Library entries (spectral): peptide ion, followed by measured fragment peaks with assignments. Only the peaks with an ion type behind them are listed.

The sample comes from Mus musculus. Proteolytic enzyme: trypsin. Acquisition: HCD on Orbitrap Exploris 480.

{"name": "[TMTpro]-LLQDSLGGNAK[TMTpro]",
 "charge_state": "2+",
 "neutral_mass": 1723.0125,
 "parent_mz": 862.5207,
 "x": [242.152, 305.216, 390.306, 418.301, 451.322, 522.361, 531.386, 636.404, 659.444, 693.426, 750.448, 774.473, 843.494, 854.014, 950.563, 974.589, 1031.606, 1065.594, 1088.637, 1193.657, 1202.679, 1273.719, 1306.739],
 "i": [10, 39, 46, 100, 70, 40, 38, 9, 26, 19, 34, 48, 7, 6, 37, 18, 19, 13, 7, 12, 26, 11, 20],
 "annotation": ["int. LQ", "tag ion", "a1", "b1", "y1", "y2", "b2", "y3", "b3", "y4", "y5", "b4", "b5-H2O", "p-NH3++", "y7", "b6", "b7", "y8", "b8", "y9", "b9", "b10", "y10"]}
Probability: 0.99

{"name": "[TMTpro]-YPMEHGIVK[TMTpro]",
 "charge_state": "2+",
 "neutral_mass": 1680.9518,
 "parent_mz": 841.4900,
 "x": [195.089, 267.111, 305.216, 358.146, 429.284, 440.286, 451.323, 468.281, 495.206, 510.254, 550.392, 552.228, 607.853, 663.477, 665.312, 668.380, 696.377, 720.499, 797.424, 825.420, 857.560, 934.485, 962.479, 968.590, 986.601, 1019.501, 1104.591, 1117.644, 1132.587, 1203.660, 1214.698, 1231.655],
 "i": [4, 5, 30, 5, 7, 46, 49, 100, 8, 6, 38, 15, 12, 13, 19, 5, 11, 48, 9, 29, 37, 8, 19, 5, 7, 20, 9, 5, 15, 4, 60, 17],
 "annotation": ["int. HG", "int. EH", "tag ion", "int. PME", "y5++", "a1", "y1", "b1", "int. PMEH", "b6++", "y2", "int. PMEHG", "y8++", "y3", "int. PMEHGI", "a3", "b3", "y4", "a4", "b4", "y5", "a5", "b5", "y6-H2O", "y6", "b6", "a7", "y7", "b7", "a8", "y8", "b8"]}
Probability: 0.99